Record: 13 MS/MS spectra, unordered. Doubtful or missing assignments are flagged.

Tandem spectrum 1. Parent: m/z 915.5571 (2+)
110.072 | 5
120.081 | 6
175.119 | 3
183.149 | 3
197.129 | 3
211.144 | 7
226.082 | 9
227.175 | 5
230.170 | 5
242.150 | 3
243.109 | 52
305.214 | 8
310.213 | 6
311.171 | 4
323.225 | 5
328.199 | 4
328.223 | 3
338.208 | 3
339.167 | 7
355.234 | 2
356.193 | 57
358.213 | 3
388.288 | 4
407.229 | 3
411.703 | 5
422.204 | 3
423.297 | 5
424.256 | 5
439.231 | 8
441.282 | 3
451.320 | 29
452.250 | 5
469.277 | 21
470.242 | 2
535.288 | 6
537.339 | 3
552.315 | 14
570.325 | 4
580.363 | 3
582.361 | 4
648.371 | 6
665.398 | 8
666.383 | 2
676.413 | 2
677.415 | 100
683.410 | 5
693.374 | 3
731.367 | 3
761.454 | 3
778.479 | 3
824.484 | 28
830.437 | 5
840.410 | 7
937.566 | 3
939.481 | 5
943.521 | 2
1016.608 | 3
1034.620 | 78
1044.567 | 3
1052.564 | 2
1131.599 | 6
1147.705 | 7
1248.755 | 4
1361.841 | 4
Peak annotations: 451.320 (y1 +K(tmtpro)); 580.363 (y2 +E); 677.415 (y3 +P); 824.484 (y4 +F); 937.566 (y5 +L); 1034.620 (y6 +P); 1147.705 (y7 +L); 1248.755 (y8 +T); 1361.841 (y9 +L); 243.109 (b2 +NQ); 356.193 (b3 +L); 469.277 (b4 +I); 582.361 (b5 +L); 683.410 (b6 +T); 1016.608 (y6-H2O); 226.082 (b2-NH3); 339.167 (b3-NH3); 452.250 (b4-NH3); 665.398 (b6-H2O); 666.383 (b6-NH3); 778.479 (b7-H2O); 328.199 (a3); 441.282 (a4); 183.149 (int(LP-CO)); 211.144 (int(LP)); 227.175 (int(LI)); 242.150 (int(QL)); 310.213 (int(ILT-H2O)); 328.223 (int(ILT)); 355.234 (int(QLI)); 358.213 (int(PLF)); 120.081 (immonium F); 305.214 (tag ion)
Ranked matches:
1. NQLILTLPLFPEK(tmtpro) [confident]
Backbone bonds with an ion: 11 of 12; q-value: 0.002; Protein: Endoglin (ENG, A0A9F2R3E2)

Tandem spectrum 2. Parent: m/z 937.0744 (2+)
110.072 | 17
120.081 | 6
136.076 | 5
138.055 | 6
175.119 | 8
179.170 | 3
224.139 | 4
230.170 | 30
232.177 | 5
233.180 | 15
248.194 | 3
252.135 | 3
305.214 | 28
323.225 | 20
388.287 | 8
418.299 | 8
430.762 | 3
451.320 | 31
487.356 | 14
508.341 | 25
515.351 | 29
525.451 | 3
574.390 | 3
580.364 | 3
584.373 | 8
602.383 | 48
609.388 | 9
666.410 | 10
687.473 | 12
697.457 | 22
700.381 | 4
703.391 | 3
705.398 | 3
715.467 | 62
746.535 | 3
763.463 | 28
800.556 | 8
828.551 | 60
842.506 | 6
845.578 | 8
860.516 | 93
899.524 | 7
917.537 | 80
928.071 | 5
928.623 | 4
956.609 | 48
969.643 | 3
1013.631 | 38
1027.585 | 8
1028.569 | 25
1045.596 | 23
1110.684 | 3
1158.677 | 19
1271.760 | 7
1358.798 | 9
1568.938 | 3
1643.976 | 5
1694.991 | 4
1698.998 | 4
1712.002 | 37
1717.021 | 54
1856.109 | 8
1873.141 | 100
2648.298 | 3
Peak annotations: 451.320 (y1 +K(tmtpro)); 508.341 (y2 +G); 609.388 (y3 +T); 666.410 (y4 +G); 763.463 (y5 +P); 860.516 (y6 +P); 430.762 (y6++); 917.537 (y7 +G); 1045.596 (y8 +Q); 1158.677 (y9 +I); 1271.760 (y10 +L); 1358.798 (y11 +S); 515.351 (b2 +(tmtpro)-PL); 602.383 (b3 +S); 715.467 (b4 +L); 828.551 (b5 +I); 956.609 (b6 +Q); 1013.631 (b7 +G); 1110.684 (b8 +P); 842.506 (y6-H2O); 899.524 (y7-H2O); 1027.585 (y8-H2O); 1028.569 (y8-NH3); 584.373 (b3-H2O); 697.457 (b4-H2O); 487.356 (a2); 574.390 (a3); 687.473 (a4); 800.556 (a5); 928.071 (precursor-H2O++); 1873.141 (precursor); 252.135 (int(GPP)); 305.214 (tag ion)
Ranked matches:
1. (tmtpro)-PLSLIQGPPGTGK(tmtpro) [confident]
Backbone bonds with an ion: 11 of 12; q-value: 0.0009; Protein: ATP-dependent helicase RENT1 (UPF1, A0A9F5IYI9)

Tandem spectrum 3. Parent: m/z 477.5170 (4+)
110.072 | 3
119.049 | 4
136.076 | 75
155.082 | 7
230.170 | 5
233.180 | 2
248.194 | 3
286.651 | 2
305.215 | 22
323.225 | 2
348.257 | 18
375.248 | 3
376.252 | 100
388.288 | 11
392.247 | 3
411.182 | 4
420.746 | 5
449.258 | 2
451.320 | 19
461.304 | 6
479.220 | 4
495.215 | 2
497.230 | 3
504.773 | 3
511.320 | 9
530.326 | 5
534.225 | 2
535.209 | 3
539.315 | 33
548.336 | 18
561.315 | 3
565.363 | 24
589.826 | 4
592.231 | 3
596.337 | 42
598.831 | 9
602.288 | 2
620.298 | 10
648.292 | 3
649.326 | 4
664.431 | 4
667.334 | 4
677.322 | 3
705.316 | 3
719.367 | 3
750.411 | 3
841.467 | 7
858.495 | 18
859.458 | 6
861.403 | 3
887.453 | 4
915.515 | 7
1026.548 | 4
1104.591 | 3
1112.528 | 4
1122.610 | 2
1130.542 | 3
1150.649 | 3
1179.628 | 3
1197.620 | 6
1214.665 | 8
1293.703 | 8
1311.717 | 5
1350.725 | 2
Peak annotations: none made
Ranked matches: no confident match

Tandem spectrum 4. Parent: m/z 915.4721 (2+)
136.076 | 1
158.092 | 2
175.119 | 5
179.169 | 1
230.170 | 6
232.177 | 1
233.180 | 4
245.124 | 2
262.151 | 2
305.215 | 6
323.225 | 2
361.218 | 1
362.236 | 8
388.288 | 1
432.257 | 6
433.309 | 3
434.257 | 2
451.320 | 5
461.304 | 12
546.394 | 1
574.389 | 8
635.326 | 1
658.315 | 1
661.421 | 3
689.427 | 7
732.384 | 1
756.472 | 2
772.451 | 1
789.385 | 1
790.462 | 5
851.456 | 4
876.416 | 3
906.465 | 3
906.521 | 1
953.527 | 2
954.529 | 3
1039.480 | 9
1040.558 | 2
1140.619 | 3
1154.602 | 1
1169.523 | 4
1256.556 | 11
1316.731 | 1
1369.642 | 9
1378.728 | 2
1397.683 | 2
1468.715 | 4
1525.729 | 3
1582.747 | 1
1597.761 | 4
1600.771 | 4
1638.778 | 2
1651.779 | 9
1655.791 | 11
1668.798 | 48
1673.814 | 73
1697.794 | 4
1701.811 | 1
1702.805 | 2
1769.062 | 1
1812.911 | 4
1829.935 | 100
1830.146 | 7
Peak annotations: 175.119 (y1 +R); 262.151 (y2 +S); 361.218 (y3 +V); 432.257 (y4 +A); 789.385 (y7 +NNE); 876.416 (y8 +S); 1039.480 (y9 +Y); 362.236 (b1 +(tmtpro)-G); 461.304 (b2 +V); 574.389 (b3 +I); 661.421 (b4 +S); 790.462 (b5 +E); 953.527 (b6 +Y); 1040.558 (b7 +S); 1154.602 (b8 +N); 1397.683 (b10 +NE); 1468.715 (b11 +A); 158.092 (y1-NH3); 245.124 (y2-NH3); 658.315 (y6-NH3); 772.451 (b5-H2O); 433.309 (a2); 546.394 (a3); 906.465 (precursor-NH3++); 136.076 (immonium Y); 305.215 (tag ion); 954.529 (b6 isotope)
Ranked matches:
1. (tmtpro)-GVISEYSNNEAVSR as its M+1 isotope [confident]
Backbone bonds with an ion: 12 of 13; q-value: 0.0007; Protein: Transforming acidic coiled-coil-containing protein 2 isoform X1 (TACC2, A0A9F5MS03)

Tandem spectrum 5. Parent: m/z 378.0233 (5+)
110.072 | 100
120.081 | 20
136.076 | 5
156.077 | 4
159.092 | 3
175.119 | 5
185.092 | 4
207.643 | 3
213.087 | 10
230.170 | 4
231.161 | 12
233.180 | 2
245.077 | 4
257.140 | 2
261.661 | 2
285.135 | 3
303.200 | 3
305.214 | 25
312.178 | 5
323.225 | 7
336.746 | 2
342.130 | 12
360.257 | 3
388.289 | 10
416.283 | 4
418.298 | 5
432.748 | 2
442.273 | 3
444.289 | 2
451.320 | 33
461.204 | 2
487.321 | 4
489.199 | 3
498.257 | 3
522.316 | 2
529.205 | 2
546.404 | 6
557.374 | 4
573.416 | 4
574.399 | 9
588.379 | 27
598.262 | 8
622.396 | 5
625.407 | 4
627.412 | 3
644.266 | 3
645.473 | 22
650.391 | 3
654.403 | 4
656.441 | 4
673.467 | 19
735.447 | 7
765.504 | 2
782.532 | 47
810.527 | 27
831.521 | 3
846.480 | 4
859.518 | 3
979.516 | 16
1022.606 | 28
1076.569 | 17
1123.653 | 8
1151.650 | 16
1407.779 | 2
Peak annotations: 451.320 (y1 +K(tmtpro)); 588.379 (y2 +H); 735.447 (y3 +F); 432.748 (y4++ +E); 979.516 (y5 +D); 1076.569 (y6 +P); 231.161 (b1++ +(tmtpro)-R); 574.399 (b2 +L); 673.467 (b3 +V); 810.527 (b4 +H); 303.200 (b5+++ +P); 1022.606 (b6 +D); 1151.650 (b7 +E); 846.480 (y4-H2O); 1407.779 (y9-H2O); 557.374 (b2-NH3); 656.441 (b3-NH3); 546.404 (a2); 645.473 (a3); 782.532 (a4); 1123.653 (a7); 185.092 (int(PD-CO)); 213.087 (int(PD)); 245.077 (int(DE)); 257.140 (int(FH-CO)); 285.135 (int(FH)); 342.130 (int(PDE)); 489.199 (int(PDEF)); 529.205 (int(DEFH)); 110.072 (immonium H); 120.081 (immonium F); 305.214 (tag ion)
Ranked matches:
1. (tmtpro)-RLVHPDEFHK(tmtpro) [confident]
Backbone bonds with an ion: 9 of 9; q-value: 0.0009; Protein: Myotilin isoform X1 (MYOT, A0A9F2NW81)

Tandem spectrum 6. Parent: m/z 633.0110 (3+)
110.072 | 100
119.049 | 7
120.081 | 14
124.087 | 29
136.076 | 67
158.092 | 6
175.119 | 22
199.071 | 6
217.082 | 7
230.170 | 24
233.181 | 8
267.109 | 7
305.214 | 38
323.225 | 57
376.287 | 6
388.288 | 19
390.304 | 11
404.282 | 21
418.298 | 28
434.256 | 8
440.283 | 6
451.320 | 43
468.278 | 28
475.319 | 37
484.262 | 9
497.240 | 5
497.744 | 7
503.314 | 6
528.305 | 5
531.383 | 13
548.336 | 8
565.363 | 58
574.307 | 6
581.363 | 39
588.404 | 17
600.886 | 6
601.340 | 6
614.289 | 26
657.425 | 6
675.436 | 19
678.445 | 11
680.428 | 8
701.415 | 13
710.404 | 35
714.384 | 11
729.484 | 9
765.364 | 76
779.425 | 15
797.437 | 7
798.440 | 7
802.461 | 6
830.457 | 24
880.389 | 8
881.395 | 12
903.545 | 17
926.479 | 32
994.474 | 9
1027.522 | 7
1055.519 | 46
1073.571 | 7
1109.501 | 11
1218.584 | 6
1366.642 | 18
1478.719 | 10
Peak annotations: 451.320 (y1 +K(tmtpro)); 565.363 (y2 +N); 678.445 (y3 +I); 468.278 (b1 +(tmtpro)-Y); 581.363 (b2 +L); 710.404 (b3 +E); 797.437 (b4 +S); 926.479 (b5 +E); 1055.519 (b6 +E); 1218.584 (b7 +Y); 548.336 (y2-NH3); 779.425 (b4-H2O); 440.283 (a1); 1027.522 (a6); 136.076 (immonium Y); 305.214 (tag ion); 798.440 (b4 isotope)
Ranked matches:
1. (tmtpro)-YLESEEYINK(tmtpro) as its M+1 isotope [confident]
Backbone bonds with an ion: 9 of 9; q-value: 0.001; Protein: Small ribosomal subunit protein mS40 (MRPS18B, A0A9F2R9H2)

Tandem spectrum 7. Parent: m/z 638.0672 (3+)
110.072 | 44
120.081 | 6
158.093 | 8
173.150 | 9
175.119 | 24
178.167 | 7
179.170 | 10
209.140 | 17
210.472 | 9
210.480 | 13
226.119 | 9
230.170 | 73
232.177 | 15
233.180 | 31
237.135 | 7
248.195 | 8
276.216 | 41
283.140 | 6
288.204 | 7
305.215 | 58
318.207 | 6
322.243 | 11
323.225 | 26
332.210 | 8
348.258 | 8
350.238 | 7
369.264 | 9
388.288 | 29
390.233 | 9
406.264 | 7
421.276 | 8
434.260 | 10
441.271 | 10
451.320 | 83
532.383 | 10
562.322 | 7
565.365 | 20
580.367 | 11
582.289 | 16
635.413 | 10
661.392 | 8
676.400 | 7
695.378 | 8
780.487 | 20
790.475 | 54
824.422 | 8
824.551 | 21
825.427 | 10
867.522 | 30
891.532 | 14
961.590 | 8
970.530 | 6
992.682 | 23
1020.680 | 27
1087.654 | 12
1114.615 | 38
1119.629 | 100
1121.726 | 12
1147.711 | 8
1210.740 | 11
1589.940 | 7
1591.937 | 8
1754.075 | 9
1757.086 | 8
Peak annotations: 451.320 (y1 +K(tmtpro)); 565.365 (y2 +N); 790.475 (y4 +PQ); 891.532 (y5 +T); 1087.654 (y7 +PV); 369.264 (b1++ +(tmtpro)-K(tmtpro)); 824.551 (b2 +S); 1020.680 (b4 +PV); 1121.726 (b5 +T); 676.400 (y3-NH3); 992.682 (a4); 305.215 (tag ion)
Ranked matches:
1. (tmtpro)-K(tmtpro)SPVTPQNK(tmtpro) as its M+1 isotope [confident]
Backbone bonds with an ion: 6 of 8; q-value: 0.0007; Protein: Gamma-soluble NSF attachment protein (NAPG, A0A9F2R1Z5)

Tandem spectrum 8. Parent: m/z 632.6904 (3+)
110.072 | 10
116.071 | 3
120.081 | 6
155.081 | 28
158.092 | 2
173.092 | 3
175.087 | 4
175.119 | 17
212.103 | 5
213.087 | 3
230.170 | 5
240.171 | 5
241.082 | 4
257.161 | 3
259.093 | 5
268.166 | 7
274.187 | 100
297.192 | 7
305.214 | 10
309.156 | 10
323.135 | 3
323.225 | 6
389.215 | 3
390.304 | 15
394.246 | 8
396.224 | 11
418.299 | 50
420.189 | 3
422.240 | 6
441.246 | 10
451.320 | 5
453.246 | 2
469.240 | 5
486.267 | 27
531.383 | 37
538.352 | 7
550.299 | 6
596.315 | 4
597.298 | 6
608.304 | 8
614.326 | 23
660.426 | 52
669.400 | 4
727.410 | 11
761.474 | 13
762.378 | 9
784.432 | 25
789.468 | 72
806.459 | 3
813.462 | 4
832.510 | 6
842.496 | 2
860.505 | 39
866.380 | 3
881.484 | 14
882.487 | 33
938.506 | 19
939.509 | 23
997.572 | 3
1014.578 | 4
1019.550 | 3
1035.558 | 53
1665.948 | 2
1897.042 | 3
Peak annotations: 175.119 (y1 +R); 274.187 (y2 +V); 389.215 (y3 +D); 486.267 (y4 +P); 614.326 (y5 +Q); 727.410 (y6 +I); 784.432 (y7 +G); 881.484 (y8 +P); 441.246 (y8++); 938.506 (y9 +G); 1035.558 (y10 +P); 418.299 (b1 +(tmtpro)-I); 531.383 (b2 +I); 660.426 (b3 +E); 789.468 (b4 +E); 860.505 (b5 +A); 1014.578 (b7 +PG); 158.092 (y1-NH3); 257.161 (y2-NH3); 469.240 (y4-NH3); 596.315 (y5-H2O); 597.298 (y5-NH3); 842.496 (b5-H2O); 390.304 (a1); 761.474 (a4); 832.510 (a5); 155.081 (int(PG)); 212.103 (int(GPG)); 213.087 (int(PD)); 241.082 (int(EE-H2O)); 259.093 (int(EE)); 268.166 (int(PGI)); 309.156 (int(PGPG)); 396.224 (int(PGIQ)); 422.240 (int(PGPGI)); 550.299 (int(PGPGIQ)); 608.304 (int(PGIQPD)); 305.214 (tag ion); 882.487 (y8 isotope); 939.509 (y9 isotope)
Ranked matches:
1. (tmtpro)-IIEEAPGPGIQPDVR as its M+1 isotope [confident]
Backbone bonds with an ion: 14 of 14; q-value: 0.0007; Protein: Methylcrotonoyl-CoA carboxylase subunit alpha, mitochondrial (MCCC1, A0A9F2KUX8)

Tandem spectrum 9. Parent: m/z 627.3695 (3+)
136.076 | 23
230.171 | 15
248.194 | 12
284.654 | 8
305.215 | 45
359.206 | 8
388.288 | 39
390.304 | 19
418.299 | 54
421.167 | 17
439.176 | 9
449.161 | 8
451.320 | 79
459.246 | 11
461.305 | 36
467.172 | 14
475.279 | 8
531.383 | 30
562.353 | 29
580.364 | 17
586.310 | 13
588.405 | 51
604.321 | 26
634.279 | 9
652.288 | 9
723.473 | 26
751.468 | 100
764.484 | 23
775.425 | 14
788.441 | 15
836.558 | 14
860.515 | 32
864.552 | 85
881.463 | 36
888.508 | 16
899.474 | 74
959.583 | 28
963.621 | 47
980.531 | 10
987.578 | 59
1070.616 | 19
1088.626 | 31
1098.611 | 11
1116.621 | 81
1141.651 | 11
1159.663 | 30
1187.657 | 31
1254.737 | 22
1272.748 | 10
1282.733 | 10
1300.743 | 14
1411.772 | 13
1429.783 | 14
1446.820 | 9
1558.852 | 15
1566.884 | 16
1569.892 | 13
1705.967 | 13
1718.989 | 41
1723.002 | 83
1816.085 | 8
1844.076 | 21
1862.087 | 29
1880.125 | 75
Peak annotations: 451.320 (y1 +K(tmtpro)); 580.364 (y2 +E); 764.484 (y4 +AL); 459.246 (y5++ +E(al)); 418.299 (b1 +(tmtpro)-I); 531.383 (b2 +I); 588.405 (b3 +G); 751.468 (b4 +Y); 864.552 (b5 +L); 963.621 (b6 +V); 1116.621 (b7 +E(al)); 1187.657 (b8 +A); 1300.743 (b9 +L); 1429.783 (b10 +E); 562.353 (y2-H2O); 899.474 (y5-H2O); 1098.611 (b7-H2O); 1282.733 (b9-H2O); 1411.772 (b10-H2O); 390.304 (a1); 723.473 (a4); 836.558 (a5); 1088.626 (a7); 1159.663 (a8); 1272.748 (a9); 467.172 (int(E(al)ALE)); 136.076 (immonium Y); 305.215 (tag ion)
Ranked matches:
1. (tmtpro)-IIGYLVEALEK(tmtpro) with an aluminium ion in place of three protons (+23.958 Da) (unlocalised) [fairly confident]
Protein: Titin (TTN, A0A9F5I8Y1)

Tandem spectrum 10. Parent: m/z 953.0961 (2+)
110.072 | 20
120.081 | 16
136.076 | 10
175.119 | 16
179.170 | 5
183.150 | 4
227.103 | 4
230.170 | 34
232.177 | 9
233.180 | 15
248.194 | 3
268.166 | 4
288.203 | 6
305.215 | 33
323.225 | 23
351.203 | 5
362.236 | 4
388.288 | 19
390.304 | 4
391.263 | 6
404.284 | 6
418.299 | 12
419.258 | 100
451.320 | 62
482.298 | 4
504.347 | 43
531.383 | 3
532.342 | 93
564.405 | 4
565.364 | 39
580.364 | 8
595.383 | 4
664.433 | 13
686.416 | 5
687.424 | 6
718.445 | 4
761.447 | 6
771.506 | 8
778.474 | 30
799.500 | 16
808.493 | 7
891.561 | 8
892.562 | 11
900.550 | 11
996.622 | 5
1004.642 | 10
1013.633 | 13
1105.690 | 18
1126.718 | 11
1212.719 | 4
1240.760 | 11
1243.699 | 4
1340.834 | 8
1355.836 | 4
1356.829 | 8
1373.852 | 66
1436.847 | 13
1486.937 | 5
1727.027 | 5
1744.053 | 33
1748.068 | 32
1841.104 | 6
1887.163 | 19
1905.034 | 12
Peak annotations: 451.320 (y1 +K(tmtpro)); 565.364 (y2 +N); 664.433 (y3 +V); 778.474 (y4 +N); 891.561 (y5 +L); 1004.642 (y6 +L); 1105.690 (y7 +T); 419.258 (b1 +(tmtpro)-N); 532.342 (b2 +I); 686.416 (b4 +PG); 799.500 (b5 +I); 900.550 (b6 +T); 1013.633 (b7 +L); 1126.718 (b8 +L); 1240.760 (b9 +N); 761.447 (y4-NH3); 1436.847 (b11-NH3); 391.263 (a1); 504.347 (a2); 771.506 (a5); 268.166 (int(IPG)); 482.298 (int(PGITL)); 595.383 (int(PGITLL)); 305.215 (tag ion); 687.424 (b4 isotope); 892.562 (y5 isotope)
Ranked matches:
1. (tmtpro)-NIPGITLLNVNK(tmtpro) as its M+1 isotope [confident]
Backbone bonds with an ion: 10 of 11; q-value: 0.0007; Protein: 60S ribosomal protein L4 (RPL4, A0A9F2MVS3)

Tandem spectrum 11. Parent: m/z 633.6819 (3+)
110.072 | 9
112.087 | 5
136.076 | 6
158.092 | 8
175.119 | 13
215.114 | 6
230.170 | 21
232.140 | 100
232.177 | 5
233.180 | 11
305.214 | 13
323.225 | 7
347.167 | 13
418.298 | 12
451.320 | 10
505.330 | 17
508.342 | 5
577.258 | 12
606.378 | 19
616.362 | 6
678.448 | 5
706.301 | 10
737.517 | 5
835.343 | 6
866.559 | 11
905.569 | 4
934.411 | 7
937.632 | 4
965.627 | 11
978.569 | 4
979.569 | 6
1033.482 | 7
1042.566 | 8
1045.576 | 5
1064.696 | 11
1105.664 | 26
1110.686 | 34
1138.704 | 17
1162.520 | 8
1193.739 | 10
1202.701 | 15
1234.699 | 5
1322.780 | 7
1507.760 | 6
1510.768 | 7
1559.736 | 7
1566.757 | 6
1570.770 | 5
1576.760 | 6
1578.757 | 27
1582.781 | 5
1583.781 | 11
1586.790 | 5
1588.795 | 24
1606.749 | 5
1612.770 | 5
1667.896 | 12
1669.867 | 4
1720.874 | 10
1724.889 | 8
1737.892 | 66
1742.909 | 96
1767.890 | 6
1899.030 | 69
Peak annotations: 175.119 (y1 +R); 232.140 (y2 +G); 347.167 (y3 +N(deam)); 577.258 (y5 +TE); 706.301 (y6 +E); 835.343 (y7 +E); 934.411 (y8 +V); 1033.482 (y9 +V); 1162.520 (y10 +E); 737.517 (b1 +(tmtpro)-K(tmtpro)); 866.559 (b2 +E); 965.627 (b3 +V); 1064.696 (b4 +V); 1193.739 (b5 +E); 1322.780 (b6 +E); 1667.896 (b9 +TEN(deam)); 158.092 (y1-NH3); 215.114 (y2-NH3); 937.632 (a3); 1899.030 (precursor); 112.087 (immonium R-NH3); 305.214 (tag ion)
Ranked matches:
1. (tmtpro)-K(tmtpro)EVVEETEN(deam)GR [confident]
Backbone bonds with an ion: 9 of 10; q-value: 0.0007; Protein: Prothymosin alpha isoform X1 (PTMA, A0A9F2WL02)

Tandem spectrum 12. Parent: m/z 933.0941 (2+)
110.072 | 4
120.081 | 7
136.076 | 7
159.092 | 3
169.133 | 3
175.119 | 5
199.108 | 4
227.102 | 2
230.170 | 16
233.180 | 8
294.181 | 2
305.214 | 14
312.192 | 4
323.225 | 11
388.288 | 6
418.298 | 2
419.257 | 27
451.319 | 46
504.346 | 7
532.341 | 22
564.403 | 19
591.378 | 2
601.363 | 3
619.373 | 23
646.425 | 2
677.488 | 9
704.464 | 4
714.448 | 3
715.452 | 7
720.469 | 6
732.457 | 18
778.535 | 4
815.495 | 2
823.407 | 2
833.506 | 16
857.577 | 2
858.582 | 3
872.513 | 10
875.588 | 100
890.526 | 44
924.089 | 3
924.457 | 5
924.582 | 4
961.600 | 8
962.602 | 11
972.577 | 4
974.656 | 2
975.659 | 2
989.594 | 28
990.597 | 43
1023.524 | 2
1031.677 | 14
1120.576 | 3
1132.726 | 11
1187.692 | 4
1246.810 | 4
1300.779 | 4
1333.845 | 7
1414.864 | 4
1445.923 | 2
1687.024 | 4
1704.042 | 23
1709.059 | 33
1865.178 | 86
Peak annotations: 451.319 (y1 +K(tmtpro)); 564.403 (y2 +L); 677.488 (y3 +L); 778.535 (y4 +T); 875.588 (y5 +P); 974.656 (y6 +V); 1031.677 (y7 +G); 1132.726 (y8 +T); 1445.923 (y11 +LSL); 419.257 (b1 +(tmtpro)-N); 532.341 (b2 +L); 619.373 (b3 +S); 732.457 (b4 +L); 833.506 (b5 +T); 890.526 (b6 +G); 989.594 (b7 +V); 1187.692 (b9 +PT); 1300.779 (b10 +L); 857.577 (y5-H2O); 601.363 (b3-H2O); 714.448 (b4-H2O); 815.495 (b5-H2O); 872.513 (b6-H2O); 504.346 (a2); 591.378 (a3); 704.464 (a4); 961.600 (a7); 199.108 (int(PT)); 294.181 (int(PTL-H2O)); 312.192 (int(PTL)); 305.214 (tag ion); 715.452 (b4-H2O isotope); 858.582 (y5-H2O isotope); 962.602 (a7 isotope); 975.659 (y6 isotope); 990.597 (b7 isotope)
Ranked matches:
1. (tmtpro)-NLSLTGVPTLLK(tmtpro) as its M+1 isotope [confident]
Backbone bonds with an ion: 11 of 11; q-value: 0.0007; Protein: Thioredoxin domain-containing protein 17 (TXNDC17, A0A9F2N5E9)

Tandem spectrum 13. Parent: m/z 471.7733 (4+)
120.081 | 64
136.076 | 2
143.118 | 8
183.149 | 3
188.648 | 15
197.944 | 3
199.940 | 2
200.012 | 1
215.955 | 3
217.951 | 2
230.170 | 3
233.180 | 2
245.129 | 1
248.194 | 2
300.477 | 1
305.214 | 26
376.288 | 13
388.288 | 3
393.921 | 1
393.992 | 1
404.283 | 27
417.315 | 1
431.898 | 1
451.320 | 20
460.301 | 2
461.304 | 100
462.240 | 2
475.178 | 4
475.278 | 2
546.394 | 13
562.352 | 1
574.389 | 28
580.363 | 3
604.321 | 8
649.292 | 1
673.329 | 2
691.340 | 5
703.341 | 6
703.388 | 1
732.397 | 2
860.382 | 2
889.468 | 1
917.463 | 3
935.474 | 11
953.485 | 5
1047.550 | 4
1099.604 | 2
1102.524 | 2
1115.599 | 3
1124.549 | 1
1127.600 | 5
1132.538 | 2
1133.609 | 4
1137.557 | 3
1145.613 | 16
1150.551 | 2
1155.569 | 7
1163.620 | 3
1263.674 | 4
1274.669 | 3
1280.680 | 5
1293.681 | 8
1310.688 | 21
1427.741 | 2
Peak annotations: 451.320 (y1 +K(tmtpro)); 604.321 (y2 +E(al)); 703.388 (y3 +V); 953.485 (y5 +SY); 1163.620 (y7 +PI); 1310.688 (y8 +F); 404.283 (b1 +(tmtpro)-V); 461.304 (b2 +G); 574.389 (b3 +I); 935.474 (y5-H2O); 1145.613 (y7-H2O); 376.288 (a1); 546.394 (a3); 245.129 (int(FP)); 120.081 (immonium F); 136.076 (immonium Y); 305.214 (tag ion)
Ranked matches:
1. (tmtpro)-VGIFPISYVEK(tmtpro) + an aluminium ion in place of three protons (+23.958 Da) (site open) [fairly confident]
Protein: Sorbin and SH3 domain-containing protein 2 isoform X1 (SORBS2, A0A9F5MUI1)

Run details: The sample was obtained from Python bivittatus. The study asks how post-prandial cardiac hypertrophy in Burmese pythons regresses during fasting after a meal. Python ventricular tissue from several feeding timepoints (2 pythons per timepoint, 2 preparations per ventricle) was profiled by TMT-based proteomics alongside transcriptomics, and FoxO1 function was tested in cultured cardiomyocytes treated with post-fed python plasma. Protease used: trypsin. The instrument used was Q Exactive HF-X. Where isotope peaks gave a fragment's charge, it was converted to its singly charged m/z.